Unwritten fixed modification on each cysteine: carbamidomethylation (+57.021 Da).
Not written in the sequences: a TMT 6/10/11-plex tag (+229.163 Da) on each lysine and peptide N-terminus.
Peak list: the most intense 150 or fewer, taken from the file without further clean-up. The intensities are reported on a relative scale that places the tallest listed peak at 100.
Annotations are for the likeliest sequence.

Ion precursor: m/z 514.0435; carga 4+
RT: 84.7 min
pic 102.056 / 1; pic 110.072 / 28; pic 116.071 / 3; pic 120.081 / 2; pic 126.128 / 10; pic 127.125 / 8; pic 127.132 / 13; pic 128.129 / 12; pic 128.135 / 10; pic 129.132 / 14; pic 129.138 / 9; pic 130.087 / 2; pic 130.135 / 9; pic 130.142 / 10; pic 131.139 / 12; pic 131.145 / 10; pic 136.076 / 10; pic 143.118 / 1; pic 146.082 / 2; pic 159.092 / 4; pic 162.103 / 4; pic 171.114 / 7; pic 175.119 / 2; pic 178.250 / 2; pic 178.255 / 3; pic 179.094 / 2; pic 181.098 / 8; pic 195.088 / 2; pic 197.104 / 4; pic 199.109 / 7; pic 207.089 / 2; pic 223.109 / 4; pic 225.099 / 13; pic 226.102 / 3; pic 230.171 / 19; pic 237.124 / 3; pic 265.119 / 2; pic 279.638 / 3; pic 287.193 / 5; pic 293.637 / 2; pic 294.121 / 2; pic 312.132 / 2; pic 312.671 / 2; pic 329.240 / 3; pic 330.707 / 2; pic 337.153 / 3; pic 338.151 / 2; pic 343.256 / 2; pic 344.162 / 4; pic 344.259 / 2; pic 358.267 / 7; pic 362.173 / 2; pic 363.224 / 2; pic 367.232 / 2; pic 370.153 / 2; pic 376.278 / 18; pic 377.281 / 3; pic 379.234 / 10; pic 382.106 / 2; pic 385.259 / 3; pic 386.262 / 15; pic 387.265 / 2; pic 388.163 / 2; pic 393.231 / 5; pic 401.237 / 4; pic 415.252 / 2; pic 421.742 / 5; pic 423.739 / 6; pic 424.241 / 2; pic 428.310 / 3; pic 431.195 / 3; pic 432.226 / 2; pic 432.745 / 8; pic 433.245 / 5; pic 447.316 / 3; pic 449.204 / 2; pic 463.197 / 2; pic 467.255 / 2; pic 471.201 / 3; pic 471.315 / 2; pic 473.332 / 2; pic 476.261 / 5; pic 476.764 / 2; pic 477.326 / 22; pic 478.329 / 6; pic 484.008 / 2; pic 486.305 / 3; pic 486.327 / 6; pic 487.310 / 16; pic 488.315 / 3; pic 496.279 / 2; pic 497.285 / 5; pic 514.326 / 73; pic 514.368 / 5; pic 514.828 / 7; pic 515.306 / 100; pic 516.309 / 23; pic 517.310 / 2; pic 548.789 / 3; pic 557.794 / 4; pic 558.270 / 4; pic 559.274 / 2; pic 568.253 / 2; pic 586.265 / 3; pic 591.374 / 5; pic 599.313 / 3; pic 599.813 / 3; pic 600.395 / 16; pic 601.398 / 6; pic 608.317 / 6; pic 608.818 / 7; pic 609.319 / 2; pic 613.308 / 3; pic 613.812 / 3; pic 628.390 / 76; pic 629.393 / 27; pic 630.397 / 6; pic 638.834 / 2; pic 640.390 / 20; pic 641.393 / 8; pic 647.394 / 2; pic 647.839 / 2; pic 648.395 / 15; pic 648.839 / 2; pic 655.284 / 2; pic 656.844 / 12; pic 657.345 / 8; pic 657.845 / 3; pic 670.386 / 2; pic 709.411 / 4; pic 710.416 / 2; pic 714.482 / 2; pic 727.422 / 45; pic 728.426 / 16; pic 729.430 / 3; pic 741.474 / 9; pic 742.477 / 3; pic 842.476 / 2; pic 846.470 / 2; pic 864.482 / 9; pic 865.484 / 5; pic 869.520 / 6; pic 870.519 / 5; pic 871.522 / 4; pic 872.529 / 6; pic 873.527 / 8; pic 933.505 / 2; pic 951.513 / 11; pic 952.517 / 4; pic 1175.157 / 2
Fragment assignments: 102.056 [E immonium], 110.072 [H immonium], 126.128 [tag reporter], 127.125 [tag reporter], 127.132 [tag reporter], 128.129 [tag reporter], 128.135 [tag reporter], 129.132 [tag reporter], 129.138 [tag reporter], 130.135 [tag reporter], 130.142 [tag reporter], 131.139 [tag reporter], 131.145 [tag reporter], 136.076 [Y immonium], 171.114 [internal-PT-CO], 181.098 [internal-PT-H2O], 197.104 [internal-SH-CO], 199.109 [internal-PT], 207.089 [internal-SH-H2O], 225.099 [internal-SH], 226.102 [internal-SH 13C], 230.171 [tag ion], 237.124 [internal-TY-CO], 265.119 [internal-TY], 287.193 [b_1], 294.121 [internal-SHS-H2O], 312.132 [internal-SHS], 344.162 [internal-PTY-H2O], 358.267 [a_2], 362.173 [internal-PTY], 370.153 [internal-YSH-H2O], 376.278 [y_1], 377.281 [y_1 13C], 386.262 [b_2], 387.265 [b_2 13C], 388.163 [internal-YSH], 423.739 [y_5-H2O^2+], 424.241 [y_5-H2O^2+ 13C], 432.745 [y_5^2+], 433.245 [y_5^2+ 13C], 449.204 [internal-PTYS], 467.255 [y_6-H2O^2+], 476.261 [y_6^2+], 476.764 [y_6^2+ 13C], 477.326 [y_2], 478.329 [y_2 13C], 487.310 [a_3], 488.315 [a_3 13C], 548.789 [y_7-H2O^2+], 557.794 [y_7^2+], 586.265 [internal-PTYSH], 599.313 [y_8-H2O^2+], 599.813 [y_8-H2O^2+ 13C], 600.395 [a_4], 601.398 [a_4 13C], 608.317 [y_8^2+], 608.818 [y_8^2+ 13C], 609.319 [y_8^2+ 13C2], 628.390 [b_4], 629.393 [b_4 13C], 630.397 [b_4 13C2], 640.390 [y_3], 641.393 [y_3 13C], 647.839 [y_9-H2O^2+], 656.844 [y_9^2+], 657.345 [y_9^2+ 13C], 657.845 [y_9^2+ 13C2], 709.411 [y_4-H2O], 710.416 [y_4-H2O 13C], 727.422 [y_4], 728.426 [y_4 13C], 729.430 [y_4 13C2], 741.474 [b_5], 742.477 [b_5 13C], 846.470 [y_5-H2O], 864.482 [y_5], 865.484 [y_5 13C], 933.505 [y_6-H2O], 951.513 [y_6], 952.517 [y_6 13C]
Best candidate: GVELIPTYSHSYTK, 99%
Modified residues: only the fixed ones | Chemical formula: C89[13C]8H151N19[15N]2O27 | Precursor error: +7.4 ppm | Share of listed intensity explained: 63% | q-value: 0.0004 | Protein: Capsule synthesis protein CapA domain-containing protein (Dhaf_0820, B8FWZ7) | Species: Desulfitobacterium hafniense | Precursor neutral mass: 2052.145 Da | Stretches of unproven order: E3-L4

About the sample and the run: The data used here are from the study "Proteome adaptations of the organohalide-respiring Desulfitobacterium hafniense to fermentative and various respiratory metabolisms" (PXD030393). In terms of species, the sample is from Desulfitobacterium hafniense DCB-2. The proteins had been digested by trypsin. Instrument: Orbitrap Fusion Lumos (fragmentation by HCD).